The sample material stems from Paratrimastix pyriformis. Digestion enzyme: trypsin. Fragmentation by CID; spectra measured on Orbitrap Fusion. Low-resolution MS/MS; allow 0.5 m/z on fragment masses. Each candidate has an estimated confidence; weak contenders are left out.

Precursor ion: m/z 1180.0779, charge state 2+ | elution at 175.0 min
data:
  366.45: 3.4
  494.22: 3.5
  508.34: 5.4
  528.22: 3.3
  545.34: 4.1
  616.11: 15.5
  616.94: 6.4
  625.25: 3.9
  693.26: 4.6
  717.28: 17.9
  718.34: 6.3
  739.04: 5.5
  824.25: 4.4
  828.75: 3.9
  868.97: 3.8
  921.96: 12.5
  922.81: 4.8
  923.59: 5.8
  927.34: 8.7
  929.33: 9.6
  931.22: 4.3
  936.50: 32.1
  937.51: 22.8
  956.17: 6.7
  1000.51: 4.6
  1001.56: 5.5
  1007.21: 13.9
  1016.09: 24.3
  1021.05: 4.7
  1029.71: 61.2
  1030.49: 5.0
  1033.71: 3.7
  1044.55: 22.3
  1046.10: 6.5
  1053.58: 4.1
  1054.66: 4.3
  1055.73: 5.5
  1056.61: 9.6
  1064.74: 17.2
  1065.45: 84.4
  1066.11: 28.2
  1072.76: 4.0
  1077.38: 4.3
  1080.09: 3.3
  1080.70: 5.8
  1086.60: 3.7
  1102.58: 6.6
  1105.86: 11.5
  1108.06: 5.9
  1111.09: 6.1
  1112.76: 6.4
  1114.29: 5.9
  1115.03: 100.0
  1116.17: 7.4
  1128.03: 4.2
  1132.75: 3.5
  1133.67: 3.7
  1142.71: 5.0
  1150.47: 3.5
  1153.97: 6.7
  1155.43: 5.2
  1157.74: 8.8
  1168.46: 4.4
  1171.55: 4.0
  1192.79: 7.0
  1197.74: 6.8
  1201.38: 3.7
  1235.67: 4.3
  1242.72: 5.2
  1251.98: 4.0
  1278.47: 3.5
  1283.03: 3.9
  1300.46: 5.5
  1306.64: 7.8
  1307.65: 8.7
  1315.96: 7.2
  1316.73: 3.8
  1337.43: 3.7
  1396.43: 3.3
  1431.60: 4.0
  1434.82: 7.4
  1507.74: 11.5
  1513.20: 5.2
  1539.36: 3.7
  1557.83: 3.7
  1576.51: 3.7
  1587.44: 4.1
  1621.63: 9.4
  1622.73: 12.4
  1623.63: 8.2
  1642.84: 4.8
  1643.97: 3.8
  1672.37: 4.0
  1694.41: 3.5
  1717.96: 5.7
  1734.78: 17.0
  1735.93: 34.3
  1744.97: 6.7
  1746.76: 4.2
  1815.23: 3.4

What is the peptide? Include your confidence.
(+229.16)-EWATPDDFDSLDLHWAVL
Est. probability: 99%
Could also be: none in contention

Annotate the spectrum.
b16^2 (1065.45), b15^2 (1029.71), b14^2 (936.50), b7 (1044.55), b4 (717.28), b13 (1734.78), b3 (616.11), b6 (929.33), b12 (1621.63), b14-H2O^2 (927.34), b9 (1306.64), b3+i (616.94), b4+i (718.34), y10 (1168.46), y9 (1053.58), b2 (545.34), y5 (625.25), y10-H2O (1150.47)

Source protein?
E3 ubiquitin-protein ligase HERC2 (PAPYR_6903, A0ABQ8UH86), residues 3995 to 4012.

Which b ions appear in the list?
b2, b3, b4, b6, b7, b9, b12, b13, b14, b15 and b16.

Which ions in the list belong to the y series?
y5, y9 and y10.

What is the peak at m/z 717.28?
m/z 717.28 = b4; the first 4 residues (EWAT), charge 1+.